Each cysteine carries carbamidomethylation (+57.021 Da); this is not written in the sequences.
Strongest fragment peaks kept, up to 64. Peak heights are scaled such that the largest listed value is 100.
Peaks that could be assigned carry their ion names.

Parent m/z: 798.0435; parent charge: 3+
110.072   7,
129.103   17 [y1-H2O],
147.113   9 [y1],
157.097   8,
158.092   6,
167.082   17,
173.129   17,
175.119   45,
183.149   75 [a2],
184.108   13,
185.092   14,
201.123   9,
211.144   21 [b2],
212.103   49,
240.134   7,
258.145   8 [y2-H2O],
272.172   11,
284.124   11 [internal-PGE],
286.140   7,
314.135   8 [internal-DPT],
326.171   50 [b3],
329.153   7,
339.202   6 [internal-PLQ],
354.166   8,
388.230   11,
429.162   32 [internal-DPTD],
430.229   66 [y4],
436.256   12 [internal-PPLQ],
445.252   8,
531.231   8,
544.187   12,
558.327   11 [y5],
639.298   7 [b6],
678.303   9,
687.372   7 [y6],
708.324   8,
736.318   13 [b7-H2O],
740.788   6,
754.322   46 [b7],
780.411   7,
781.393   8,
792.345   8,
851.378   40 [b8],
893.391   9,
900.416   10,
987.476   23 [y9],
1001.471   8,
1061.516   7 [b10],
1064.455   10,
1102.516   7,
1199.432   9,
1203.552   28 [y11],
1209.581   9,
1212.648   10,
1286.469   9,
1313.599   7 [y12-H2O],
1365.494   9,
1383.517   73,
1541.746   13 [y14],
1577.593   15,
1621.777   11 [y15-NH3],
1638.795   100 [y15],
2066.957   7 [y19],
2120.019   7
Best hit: PIDPTDDPPLQSEGNEEKPGEK
How sure: 0.99
Modified residues: none
Calculated mass: 2391.1078 Da
Precursor mass error: +0.4 ppm
Cleavages seen: 12 of 21
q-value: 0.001
Neutral mass: 2391.109 Da
Residues whose order the peaks leave open: P1-I2, P4-D6, P9-L10, S12-E13, G14-E16, P19-E21

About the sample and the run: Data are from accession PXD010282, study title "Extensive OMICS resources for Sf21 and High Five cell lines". Species in the dataset: Spodoptera frugiperda and Trichoplusia ni. Experimental condition: strain: Sf21; material: cells; extract: tryptic peptides, high pH reversed-phase prefractionated; method: MaxQuant Andromeda peak list, HCD FTMS. Digestion enzyme: trypsin. Charge deconvolution was applied to those fragments whose charge was readable.